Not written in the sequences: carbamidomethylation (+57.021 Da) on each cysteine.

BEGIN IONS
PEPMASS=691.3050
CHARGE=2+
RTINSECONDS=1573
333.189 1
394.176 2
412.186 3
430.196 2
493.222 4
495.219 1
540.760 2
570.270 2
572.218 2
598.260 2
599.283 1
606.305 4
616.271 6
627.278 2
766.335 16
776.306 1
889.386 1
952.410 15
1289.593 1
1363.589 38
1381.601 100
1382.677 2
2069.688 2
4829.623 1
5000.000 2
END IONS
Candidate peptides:
  EGDKWCLCASR (99%)
Formula: C56H88N18O19S2
Calculated monoisotopic mass: 1380.5915 Da
Mass error: +2.9 ppm
Intensity explained: 73%
Bonds covered: 7 of 10
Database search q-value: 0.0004
Precursor neutral mass: 1380.595 Da
Stretches of unproven order: E1-G2, A9-R11
Labelled peaks: y3 = 333.189, y4 = 493.222, y5 = 606.305, y6 = 766.335, y7 = 952.410, y8^2 = 540.760, y9^2 = 598.260, b4 = 430.196, b5 = 616.271, b6 = 776.306, b7 = 889.386, b4-H2O = 412.186, prec = 1381.601

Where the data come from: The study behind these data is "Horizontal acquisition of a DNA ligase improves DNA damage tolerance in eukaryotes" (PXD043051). This sample is of Adineta vaga origin. Recorded for this sample: material: whole animal soluble protein extract. The digest was prepared with trypsin. Mass spectrometer used: timsTOF Pro.